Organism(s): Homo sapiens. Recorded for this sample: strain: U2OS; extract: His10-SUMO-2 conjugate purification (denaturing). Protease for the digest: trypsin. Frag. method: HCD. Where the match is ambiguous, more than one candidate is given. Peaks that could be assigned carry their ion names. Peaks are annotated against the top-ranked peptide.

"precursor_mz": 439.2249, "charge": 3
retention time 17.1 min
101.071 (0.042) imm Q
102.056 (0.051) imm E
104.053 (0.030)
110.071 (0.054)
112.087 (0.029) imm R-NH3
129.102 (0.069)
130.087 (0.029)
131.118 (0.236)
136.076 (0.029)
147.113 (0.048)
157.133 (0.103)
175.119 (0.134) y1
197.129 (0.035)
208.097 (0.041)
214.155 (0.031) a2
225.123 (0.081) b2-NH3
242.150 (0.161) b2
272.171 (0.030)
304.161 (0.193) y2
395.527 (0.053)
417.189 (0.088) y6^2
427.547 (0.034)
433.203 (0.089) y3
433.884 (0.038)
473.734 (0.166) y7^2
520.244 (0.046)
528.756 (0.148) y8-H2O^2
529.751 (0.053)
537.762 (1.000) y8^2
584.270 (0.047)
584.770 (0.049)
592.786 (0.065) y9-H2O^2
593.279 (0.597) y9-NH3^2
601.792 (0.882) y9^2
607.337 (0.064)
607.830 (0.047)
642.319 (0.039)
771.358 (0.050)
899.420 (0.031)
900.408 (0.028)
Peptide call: LQQIREDEER 99%
Modified residues: none; Formula: C53H90N18O21; Calculated monoisotopic mass: 1314.6528 Da; Share of listed intensity explained: 75%; Neutral mass: 1314.653 Da